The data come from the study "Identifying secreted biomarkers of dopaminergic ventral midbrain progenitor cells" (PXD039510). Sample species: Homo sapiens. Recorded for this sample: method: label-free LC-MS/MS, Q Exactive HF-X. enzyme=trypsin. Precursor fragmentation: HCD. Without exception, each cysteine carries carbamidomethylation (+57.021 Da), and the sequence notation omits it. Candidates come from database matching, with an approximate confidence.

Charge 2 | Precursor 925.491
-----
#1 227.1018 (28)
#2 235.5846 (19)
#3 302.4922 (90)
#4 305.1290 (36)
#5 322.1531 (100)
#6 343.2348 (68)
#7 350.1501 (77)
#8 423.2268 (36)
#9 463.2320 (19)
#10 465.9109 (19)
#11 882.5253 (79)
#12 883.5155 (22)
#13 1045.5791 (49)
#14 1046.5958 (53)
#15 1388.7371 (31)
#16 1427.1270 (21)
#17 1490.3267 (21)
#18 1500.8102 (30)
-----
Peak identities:
* 343.2348 = y_3
* 882.5253 = y_8
* 1045.5791 = y_9
* 1500.8102 = y_13
* 350.1501 = b_2
* 463.2320 = b_3
* 322.1531 = a_2
* 227.1018 = internal PE
Call: WYLENVYPELTVPVK (confidence 90%)
PTMs: none | Molecular formula: C90H132N18O24 | Share of listed intensity explained: 57% | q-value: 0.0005 | Taxon: Homo sapiens | Neutral mass: 1848.967 Da